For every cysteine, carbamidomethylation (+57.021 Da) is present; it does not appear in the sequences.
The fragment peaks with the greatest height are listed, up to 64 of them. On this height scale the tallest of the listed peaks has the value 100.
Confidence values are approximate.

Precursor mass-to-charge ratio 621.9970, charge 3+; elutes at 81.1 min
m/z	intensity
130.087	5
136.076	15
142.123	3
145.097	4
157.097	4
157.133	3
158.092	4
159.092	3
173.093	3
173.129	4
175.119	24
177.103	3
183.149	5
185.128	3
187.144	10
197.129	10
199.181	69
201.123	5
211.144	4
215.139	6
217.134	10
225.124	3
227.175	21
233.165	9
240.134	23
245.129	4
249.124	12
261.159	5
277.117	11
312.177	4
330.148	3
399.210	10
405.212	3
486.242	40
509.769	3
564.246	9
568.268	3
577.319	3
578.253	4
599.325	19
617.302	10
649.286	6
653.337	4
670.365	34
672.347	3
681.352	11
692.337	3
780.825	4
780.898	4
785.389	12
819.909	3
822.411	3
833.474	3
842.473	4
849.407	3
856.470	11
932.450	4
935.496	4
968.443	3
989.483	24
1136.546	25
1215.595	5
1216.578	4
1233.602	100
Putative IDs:
1. IIFEKPFGFDALSSHR, probability 99%
Mods: none
Elemental formula: C88H130N22O23
Precursor mass error: +0.7 ppm
Matched intensity: 75%
Bonds covered: 13 of 15
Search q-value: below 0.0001
Fragment assignments: 175.119 -> y1, 312.177 -> y2, 399.210 -> y3, 486.242 -> y4, 599.325 -> y5, 670.365 -> y6, 785.389 -> y7, 932.450 -> y8, 989.483 -> y9, 1136.546 -> y10, 1233.602 -> y11, 617.302 -> y11²⁺, 681.352 -> y12²⁺, 227.175 -> b2, 158.092 -> y1-NH3, 653.337 -> y6-NH3, 1215.595 -> y11-H2O, 1216.578 -> y11-NH3, 672.347 -> y12-H2O²⁺, 199.181 -> a2, 157.133 -> internal AL-CO, 173.129 -> internal LS-CO, 185.128 -> internal AL, 201.123 -> internal LS, 217.134 -> internal PF-CO, 233.165 -> internal IF-CO, 245.129 -> internal PF, 249.124 -> internal FE-CO, 261.159 -> internal IF, 277.117 -> internal FE, 405.212 -> internal FEK, 564.246 -> internal PFGFD

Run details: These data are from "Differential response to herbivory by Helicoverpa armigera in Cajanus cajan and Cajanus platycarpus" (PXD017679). The sample under study is from Cajanus cajan. Leaf proteomes of pod borer susceptible Cajanus cajan and resistant wild relative Cajanus platycarpus are compared after Helicoverpa armigera herbivory. The design likely includes control and herbivore-fed leaves at time points such as 96 h. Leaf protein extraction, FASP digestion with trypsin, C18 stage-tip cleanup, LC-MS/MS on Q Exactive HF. Sample details: material: leaf. The peptides result from digestion with trypsin. The mass spectrometer was Q Exactive HF.